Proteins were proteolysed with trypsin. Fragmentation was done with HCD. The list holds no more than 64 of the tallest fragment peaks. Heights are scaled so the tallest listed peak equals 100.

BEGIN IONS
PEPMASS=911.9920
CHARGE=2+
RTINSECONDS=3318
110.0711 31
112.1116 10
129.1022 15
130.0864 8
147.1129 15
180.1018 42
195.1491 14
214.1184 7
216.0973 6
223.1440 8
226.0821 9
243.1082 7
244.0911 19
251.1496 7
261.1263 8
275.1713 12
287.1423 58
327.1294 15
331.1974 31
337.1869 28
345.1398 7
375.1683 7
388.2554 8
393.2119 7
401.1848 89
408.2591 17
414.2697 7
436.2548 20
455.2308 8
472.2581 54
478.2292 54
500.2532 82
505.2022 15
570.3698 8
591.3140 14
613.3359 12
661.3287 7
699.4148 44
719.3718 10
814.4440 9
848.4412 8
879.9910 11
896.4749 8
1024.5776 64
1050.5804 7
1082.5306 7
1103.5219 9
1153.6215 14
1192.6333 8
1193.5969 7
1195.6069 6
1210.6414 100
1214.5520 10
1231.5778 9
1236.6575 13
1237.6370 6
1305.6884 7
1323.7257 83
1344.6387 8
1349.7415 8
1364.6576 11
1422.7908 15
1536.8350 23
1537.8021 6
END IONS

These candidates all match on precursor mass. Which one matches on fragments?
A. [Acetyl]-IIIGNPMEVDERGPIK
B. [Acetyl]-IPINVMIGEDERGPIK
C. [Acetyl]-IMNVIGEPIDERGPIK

C fits best. Matched b and y ion counts: 5 for A, 5 for B and 15 for C.

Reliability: 99%
Ions assigned:
129.1022 → y1-H2O
130.0864 → y1-NH3
147.1129 → y1
214.1184 → int. NV
287.1423 → b2
401.1848 → b3
414.2697 → y4
472.2581 → a4
500.2532 → b4
570.3698 → y5
613.3359 → b5
699.4148 → y6
814.4440 → y7
1024.5776 → y9
1153.6215 → y10
1192.6333 → y11-H2O
1210.6414 → y11
1323.7257 → y12
1422.7908 → y13
1536.8350 → y14